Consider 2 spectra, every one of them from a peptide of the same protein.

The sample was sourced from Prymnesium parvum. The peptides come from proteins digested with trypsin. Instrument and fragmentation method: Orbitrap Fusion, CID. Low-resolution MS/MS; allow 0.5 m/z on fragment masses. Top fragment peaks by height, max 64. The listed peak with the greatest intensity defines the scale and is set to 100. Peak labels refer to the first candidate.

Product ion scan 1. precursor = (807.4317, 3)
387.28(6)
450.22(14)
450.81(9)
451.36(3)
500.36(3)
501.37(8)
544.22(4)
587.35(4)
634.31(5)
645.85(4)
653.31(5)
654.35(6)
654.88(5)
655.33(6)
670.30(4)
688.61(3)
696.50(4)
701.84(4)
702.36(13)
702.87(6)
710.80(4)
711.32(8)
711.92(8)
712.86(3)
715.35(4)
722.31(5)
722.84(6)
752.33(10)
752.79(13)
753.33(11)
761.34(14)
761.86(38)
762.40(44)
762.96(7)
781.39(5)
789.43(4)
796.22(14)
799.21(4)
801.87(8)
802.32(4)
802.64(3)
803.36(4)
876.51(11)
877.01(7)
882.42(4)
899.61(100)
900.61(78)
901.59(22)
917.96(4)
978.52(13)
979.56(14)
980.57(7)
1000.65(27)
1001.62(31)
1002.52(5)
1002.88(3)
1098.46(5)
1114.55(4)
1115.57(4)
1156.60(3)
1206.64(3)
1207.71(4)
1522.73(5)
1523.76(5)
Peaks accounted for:
387.28: y3
450.22: y8++
500.36: y4
587.35: y5
654.35: b11++
702.36: b12-NH3++ or b12-H2O++
752.33: b13-H2O++
761.86: b13++
801.87: precursor-H2O+++
899.61: y8
978.52: b8
1000.65: y9
1206.64: b10
Interpretation: LLVDKYDMPMTLTPSQSIVLR
Confidence: 99%

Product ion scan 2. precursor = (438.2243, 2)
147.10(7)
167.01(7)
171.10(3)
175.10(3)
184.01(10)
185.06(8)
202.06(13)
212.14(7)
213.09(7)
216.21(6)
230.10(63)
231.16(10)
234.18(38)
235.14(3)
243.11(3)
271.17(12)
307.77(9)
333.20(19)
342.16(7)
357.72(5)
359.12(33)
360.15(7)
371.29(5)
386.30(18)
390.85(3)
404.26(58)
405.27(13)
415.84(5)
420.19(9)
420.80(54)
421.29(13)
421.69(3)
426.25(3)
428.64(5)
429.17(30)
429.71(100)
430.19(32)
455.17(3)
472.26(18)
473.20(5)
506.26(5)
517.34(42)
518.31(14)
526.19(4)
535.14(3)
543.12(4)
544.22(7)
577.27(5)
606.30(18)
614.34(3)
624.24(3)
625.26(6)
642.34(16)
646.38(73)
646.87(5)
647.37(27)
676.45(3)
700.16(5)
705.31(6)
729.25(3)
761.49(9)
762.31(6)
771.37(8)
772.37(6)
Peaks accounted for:
147.10: y1
202.06: a2
212.14: b2-H2O
213.09: b2-NH3
216.21: y2-H2O
230.10: b2
234.18: y2
333.20: y3
342.16: b3-NH3
359.12: b3
360.15: b3 isotope
386.30: y4-H2O
404.26: y4
405.27: y4 isotope
429.71: precursor-H2O++
430.19: precursor-NH3++
455.17: b4-NH3
472.26: b4
473.20: b4 isotope
517.34: y5
518.31: y5 isotope
526.19: b5-NH3
614.34: a6
624.24: b6-H2O
625.26: b6-NH3
642.34: b6
646.38: y6
761.49: y7
762.31: y7 isotope
Interpretation: NDEIAVSK
Confidence: 99%

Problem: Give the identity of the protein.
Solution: Assimilatory sulfite reductase (ferredoxin) (AB1Y20_008650, A0AB34IV53).

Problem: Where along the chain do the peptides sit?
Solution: NDEIAVSK (103-110), LLVDKYDMPMTLTPSQSIVLR (472-492).

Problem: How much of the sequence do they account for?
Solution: 29 of 720 residues covered (4%).